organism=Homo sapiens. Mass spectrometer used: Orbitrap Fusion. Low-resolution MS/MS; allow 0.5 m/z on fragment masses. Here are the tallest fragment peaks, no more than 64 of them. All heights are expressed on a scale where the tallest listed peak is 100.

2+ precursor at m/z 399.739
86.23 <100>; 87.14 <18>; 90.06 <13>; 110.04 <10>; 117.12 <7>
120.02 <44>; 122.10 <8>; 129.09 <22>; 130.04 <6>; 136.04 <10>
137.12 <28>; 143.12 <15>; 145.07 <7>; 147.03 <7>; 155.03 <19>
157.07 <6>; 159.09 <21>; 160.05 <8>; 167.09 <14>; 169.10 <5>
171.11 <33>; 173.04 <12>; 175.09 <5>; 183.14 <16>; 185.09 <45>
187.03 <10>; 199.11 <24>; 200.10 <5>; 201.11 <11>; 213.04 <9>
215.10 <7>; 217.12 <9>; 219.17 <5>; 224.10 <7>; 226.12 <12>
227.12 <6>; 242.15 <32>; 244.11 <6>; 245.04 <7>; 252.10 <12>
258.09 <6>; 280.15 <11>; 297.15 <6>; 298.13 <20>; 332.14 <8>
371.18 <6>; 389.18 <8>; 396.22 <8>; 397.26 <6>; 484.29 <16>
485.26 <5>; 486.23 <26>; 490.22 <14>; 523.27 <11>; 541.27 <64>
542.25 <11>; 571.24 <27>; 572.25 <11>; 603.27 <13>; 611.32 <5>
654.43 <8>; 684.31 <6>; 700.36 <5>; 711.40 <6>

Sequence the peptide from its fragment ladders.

Taking the precursor at m/z 399.739 with its charge of 2+, we get a neutral mass of 797.463 Da.

y series, read from the C-terminus, starting from water plus a proton (19.018):
y? 185.09: +166.07 = a gap, left open
y? 298.13: +113.04 = L/I
y? 484.29: +186.16 = a gap that could be W, or A + D, or E + G, or S + V
y? 541.27: +56.98 = G
y? 654.43: +113.16 = L/I
y? 711.40: +56.97 = G
Last y ion to whole peptide (MH+): 87.07 = S

For the b series, read from the N-terminus and start from a proton (1.007):
b2 145.07: +144.06 = a gap that could be G + S
b3 258.09: +113.02 = L/I

Partial sequence: SGLG[186.16 Da]L[166.07 Da]. Leu and Ile weigh the same, so both are written L.

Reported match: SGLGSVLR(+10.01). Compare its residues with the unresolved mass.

186.16 Da is SV, whose residues add up to 186.100.
166.07 Da is R(+10.01), whose residues add up to 166.109.
Its calculated mass is 797.463 Da, and the precursor gives 797.463.

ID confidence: near certain
Peak annotations: y1 at 185.09 | y2 at 298.13 | y4 at 484.29 | y5 at 541.27 | y6 at 654.43 | y7 at 711.40 | b2 at 145.07 | b3 at 258.09 | y1-H2O at 167.09 | y2-H2O at 280.15 | y5-H2O at 523.27 | b4-H2O at 297.15 | a2 at 117.12 | immonium L/I at 86.23 | y4 iso1 at 485.26 | y5 iso1 at 542.25